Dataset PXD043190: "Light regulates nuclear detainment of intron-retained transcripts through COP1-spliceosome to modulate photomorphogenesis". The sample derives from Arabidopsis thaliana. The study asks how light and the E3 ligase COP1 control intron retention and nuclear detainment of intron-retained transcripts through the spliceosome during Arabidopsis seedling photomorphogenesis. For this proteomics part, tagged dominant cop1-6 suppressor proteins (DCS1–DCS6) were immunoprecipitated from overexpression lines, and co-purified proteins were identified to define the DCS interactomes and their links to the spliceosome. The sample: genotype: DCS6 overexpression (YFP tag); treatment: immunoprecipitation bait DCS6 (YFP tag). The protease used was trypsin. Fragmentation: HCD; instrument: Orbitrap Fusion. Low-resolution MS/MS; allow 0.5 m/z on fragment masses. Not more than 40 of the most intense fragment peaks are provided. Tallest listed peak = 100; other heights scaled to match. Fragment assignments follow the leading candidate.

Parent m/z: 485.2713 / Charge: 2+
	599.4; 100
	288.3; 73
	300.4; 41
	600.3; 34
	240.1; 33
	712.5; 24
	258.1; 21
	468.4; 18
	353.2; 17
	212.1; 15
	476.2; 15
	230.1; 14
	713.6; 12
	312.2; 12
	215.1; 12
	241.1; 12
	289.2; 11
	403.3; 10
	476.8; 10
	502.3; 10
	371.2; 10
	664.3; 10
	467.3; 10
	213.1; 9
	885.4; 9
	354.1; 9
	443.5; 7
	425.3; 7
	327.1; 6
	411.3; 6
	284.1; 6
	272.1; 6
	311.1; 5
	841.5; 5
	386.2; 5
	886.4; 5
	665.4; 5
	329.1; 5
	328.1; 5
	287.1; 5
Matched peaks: 599.4 = y5, 288.3 = y2, 300.4 = y5++, 600.3 = y5 M+1, 240.1 = b2-H2O, 712.5 = y6, 258.1 = b2, 353.2 = b3-H2O, 476.2 = precursor-H2O++, 230.1 = a2, 713.6 = y6 M+1, 403.3 = y3, 502.3 = y4, 371.2 = b3, 664.3 = b6-H2O, 841.5 = y7, 386.2 = y3-NH3
Leading candidate: QEIPVDLR (99%)
Modified residues: none | Share of listed intensity explained: 69% | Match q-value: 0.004 | Measured neutral mass: 968.528 Da | Cleavage: one end was not made by the enzyme